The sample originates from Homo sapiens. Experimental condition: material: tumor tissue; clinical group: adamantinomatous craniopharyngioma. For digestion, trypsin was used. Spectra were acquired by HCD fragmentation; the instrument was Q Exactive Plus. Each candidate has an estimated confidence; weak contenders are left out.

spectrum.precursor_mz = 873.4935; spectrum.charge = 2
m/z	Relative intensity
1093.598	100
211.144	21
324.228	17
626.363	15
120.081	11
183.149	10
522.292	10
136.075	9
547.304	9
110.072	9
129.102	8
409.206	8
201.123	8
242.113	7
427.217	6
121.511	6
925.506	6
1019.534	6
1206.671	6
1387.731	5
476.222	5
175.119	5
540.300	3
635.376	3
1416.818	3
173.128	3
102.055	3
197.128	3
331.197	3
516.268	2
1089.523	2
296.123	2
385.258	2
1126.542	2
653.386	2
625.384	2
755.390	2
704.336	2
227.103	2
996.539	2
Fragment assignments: 102.06 is E immonium, 173.13 is a2, 175.12 is y1, 183.15 is int(PL-CO), 201.12 is b2, 211.14 is int(PL), 227.10 is int(EP), 242.11 is int(PGS), 324.23 is int(PLL), 385.26 is y3, 409.21 is b4-H2O, 427.22 is b4, 522.29 is b5-H2O, 540.30 is b5, 547.30 is y11²⁺, 626.36 is y6, 635.38 is b6-H2O, 653.39 is b6, 755.39 is y7, 925.51 is y9, 996.54 is y10, 1093.60 is y11, 1206.67 is y12, 1416.82 is y14
Match: LSEPLLPAGLEPGSPLR
Confidence: firm, 99%
Next best: nothing close
PTMs: none; Molecular formula: C79H132N20O24; Backbone bonds with an ion: 11 of 16; Species: Homo sapiens; Neutral mass: 1744.972 Da